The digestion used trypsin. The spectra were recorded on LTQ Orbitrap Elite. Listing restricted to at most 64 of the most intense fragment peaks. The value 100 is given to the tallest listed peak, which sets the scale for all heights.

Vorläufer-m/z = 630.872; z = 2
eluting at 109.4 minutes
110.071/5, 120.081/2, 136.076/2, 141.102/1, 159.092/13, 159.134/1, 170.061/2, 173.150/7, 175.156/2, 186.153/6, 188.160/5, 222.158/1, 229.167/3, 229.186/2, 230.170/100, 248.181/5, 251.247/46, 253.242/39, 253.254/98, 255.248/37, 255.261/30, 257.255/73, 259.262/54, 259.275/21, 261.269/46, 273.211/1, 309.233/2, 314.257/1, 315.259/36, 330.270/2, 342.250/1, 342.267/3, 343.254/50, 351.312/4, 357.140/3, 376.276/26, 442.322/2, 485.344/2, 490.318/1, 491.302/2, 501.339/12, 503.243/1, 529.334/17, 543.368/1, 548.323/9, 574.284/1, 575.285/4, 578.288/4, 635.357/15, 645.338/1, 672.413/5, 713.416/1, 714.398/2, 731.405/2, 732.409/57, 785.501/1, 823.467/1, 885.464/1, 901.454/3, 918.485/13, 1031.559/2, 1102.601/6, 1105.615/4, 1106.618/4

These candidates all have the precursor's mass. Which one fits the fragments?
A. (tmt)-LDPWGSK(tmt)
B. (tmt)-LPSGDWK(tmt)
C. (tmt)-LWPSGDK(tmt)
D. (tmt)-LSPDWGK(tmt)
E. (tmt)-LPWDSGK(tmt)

Candidate C: (tmt)-LWPSGDK(tmt). b and y ions matched in the spectrum: 4 for A, 4 for B, 10 for C, 4 for D and 5 for E.

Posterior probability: 99%
Interpreted peaks:
y1	376.276
y2	491.302
y3	548.323
y4	635.357
y5	732.409
y6	918.485
b1	343.254
b2	529.334
b4	713.416
b6	885.464
y5-H2O	714.398
y6-NH3	901.454
a1	315.259
a2	501.339
internal-PSGD	357.140
imm(W)	159.092
tag ion	230.170